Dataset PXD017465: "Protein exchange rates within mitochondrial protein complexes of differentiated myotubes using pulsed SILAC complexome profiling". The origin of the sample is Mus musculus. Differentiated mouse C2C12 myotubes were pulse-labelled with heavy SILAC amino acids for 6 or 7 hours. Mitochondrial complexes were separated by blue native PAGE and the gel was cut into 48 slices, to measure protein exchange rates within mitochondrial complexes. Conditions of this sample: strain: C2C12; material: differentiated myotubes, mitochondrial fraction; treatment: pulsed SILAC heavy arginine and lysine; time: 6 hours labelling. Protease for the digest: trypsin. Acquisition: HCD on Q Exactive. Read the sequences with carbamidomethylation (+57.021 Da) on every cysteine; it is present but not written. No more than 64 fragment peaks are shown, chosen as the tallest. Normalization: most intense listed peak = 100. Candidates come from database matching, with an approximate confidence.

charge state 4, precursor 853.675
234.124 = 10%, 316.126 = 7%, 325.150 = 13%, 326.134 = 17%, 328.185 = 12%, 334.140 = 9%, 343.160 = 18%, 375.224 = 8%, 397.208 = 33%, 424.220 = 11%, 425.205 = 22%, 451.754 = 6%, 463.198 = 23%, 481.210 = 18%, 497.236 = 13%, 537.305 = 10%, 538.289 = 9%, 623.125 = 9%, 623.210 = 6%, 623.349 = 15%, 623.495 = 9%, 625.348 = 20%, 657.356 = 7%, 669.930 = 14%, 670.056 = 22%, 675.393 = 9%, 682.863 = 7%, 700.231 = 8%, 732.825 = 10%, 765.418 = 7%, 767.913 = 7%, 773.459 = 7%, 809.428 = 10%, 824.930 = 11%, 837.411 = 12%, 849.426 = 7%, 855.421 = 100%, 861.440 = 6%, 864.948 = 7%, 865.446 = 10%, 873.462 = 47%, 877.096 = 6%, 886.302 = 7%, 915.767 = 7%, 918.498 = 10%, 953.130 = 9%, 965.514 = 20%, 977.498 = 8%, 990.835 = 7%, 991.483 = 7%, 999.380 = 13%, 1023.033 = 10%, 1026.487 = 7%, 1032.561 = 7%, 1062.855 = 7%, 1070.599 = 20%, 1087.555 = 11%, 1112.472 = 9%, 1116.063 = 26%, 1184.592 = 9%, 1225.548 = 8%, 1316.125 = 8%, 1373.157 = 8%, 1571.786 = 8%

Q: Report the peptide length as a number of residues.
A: Its length is 30 residues.

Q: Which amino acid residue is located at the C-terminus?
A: Arginine (R).

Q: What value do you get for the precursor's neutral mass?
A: M = (m/z − 1.00728) × 4 = 3410.671 Da.

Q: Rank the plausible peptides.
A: QVDVLIDTCHGEDALPNGLDVTFEVTELRR
Probability correct: 99%
Runners-up: -

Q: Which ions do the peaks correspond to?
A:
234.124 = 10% unassigned, 316.126 = 7% unassigned, 325.150 = 13% b3-H2O, 326.134 = 17% b3-NH3, 328.185 = 12% int DVL, 334.140 = 9% unassigned, 343.160 = 18% b3, 375.224 = 8% unassigned, 397.208 = 33% int DALP, 424.220 = 11% b4-H2O, 425.205 = 22% b4-NH3, 451.754 = 6% y7^2+, 463.198 = 23% unassigned, 481.210 = 18% unassigned, 497.236 = 13% int PNGLD, 537.305 = 10% b5-H2O, 538.289 = 9% b5-NH3, 623.125 = 9% unassigned, 623.210 = 6% unassigned, 623.349 = 15% unassigned, 623.495 = 9% unassigned, 625.348 = 20% y10^2+, 657.356 = 7% unassigned, 669.930 = 14% unassigned, 670.056 = 22% unassigned, 675.393 = 9% unassigned, 682.863 = 7% y11^2+, 700.231 = 8% unassigned, 732.825 = 10% b13-H2O^2+, 765.418 = 7% b7-H2O, 767.913 = 7% y13^2+, 773.459 = 7% y6, 809.428 = 10% unassigned, 824.930 = 11% y14^2+, 837.411 = 12% unassigned, 849.426 = 7% parent-NH3^4+, 855.421 = 100% unassigned, 861.440 = 6% unassigned, 864.948 = 7% y15-NH3^2+, 865.446 = 10% y15-NH3^2+ isotope, 873.462 = 47% y15^2+, 877.096 = 6% y23^3+, 886.302 = 7% unassigned, 915.767 = 7% unassigned, 918.498 = 10% unassigned, 953.130 = 9% y25^3+, 965.514 = 20% y17^2+, 977.498 = 8% unassigned, 990.835 = 7% y26^3+, 991.483 = 7% unassigned, 999.380 = 13% unassigned, 1023.033 = 10% y18^2+, 1026.487 = 7% b9-H2O, 1032.561 = 7% unassigned, 1062.855 = 7% unassigned, 1070.599 = 20% unassigned, 1087.555 = 11% y19^2+, 1112.472 = 9% unassigned, 1116.063 = 26% y20^2+, 1184.592 = 9% y21^2+, 1225.548 = 8% unassigned, 1316.125 = 8% unassigned, 1373.157 = 8% unassigned, 1571.786 = 8% unassigned

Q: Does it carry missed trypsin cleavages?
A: Yes; the enzyme missed 1, after R29.